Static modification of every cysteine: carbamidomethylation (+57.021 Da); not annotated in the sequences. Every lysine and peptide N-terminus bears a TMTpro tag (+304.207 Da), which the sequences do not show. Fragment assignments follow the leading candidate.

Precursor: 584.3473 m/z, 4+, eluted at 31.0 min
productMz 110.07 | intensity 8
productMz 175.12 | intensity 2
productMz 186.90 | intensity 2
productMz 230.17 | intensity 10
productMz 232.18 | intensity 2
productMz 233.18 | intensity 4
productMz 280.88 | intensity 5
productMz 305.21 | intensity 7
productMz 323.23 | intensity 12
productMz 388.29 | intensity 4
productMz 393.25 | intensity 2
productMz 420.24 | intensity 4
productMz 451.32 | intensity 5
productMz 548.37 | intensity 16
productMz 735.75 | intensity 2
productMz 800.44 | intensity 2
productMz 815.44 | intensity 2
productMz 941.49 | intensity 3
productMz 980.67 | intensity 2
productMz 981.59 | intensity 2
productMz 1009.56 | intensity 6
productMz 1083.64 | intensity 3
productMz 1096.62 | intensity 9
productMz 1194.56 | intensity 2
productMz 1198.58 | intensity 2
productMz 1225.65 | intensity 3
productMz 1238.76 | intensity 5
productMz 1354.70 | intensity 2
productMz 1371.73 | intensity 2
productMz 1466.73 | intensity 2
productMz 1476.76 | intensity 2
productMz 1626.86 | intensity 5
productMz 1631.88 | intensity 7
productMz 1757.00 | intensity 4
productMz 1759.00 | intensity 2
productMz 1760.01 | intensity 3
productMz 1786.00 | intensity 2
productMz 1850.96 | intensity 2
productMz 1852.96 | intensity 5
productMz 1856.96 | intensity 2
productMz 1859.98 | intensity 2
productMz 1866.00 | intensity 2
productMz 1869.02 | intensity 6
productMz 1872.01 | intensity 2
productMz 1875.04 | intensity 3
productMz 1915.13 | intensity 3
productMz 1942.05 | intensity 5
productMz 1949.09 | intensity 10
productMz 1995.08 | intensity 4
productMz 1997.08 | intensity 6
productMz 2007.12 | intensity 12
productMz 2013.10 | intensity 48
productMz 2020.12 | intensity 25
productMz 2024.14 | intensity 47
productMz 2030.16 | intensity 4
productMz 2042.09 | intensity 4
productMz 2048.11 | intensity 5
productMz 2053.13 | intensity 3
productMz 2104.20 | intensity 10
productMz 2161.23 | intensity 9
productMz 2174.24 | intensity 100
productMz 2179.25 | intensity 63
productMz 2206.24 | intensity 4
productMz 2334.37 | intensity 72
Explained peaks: 451.32 [y1] | 548.37 [y2] | 980.67 [y3] | 1238.76 [y5] | 1915.13 [y8] | 420.24 [b1] | 981.59 [b3] | 1096.62 [b4] | 1225.65 [b5] | 1354.70 [b6] | 2334.37 [parent] | 305.21 [cleaved tag]
Likeliest peptide: DKEDEEKPK (90%)
Modifications: only the fixed ones | Molecular formula: C78[13C]28H176N16[15N]8O32 | Error: +0.7 ppm | Intensity explained: 21% | Bond coverage: 7 of 8 | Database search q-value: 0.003 | Observed mass: 2333.360 Da

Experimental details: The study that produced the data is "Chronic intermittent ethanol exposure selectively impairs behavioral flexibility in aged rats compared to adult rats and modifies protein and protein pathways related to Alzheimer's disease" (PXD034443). The sample derives from Rattus norvegicus. Experimental condition: material: hippocampus; time: young adult (8 weeks old at start); tmt mix: ethanol gavage and water gavage rats; fraction: 23. Protease used: trypsin. The peptides were measured on Q Exactive HF.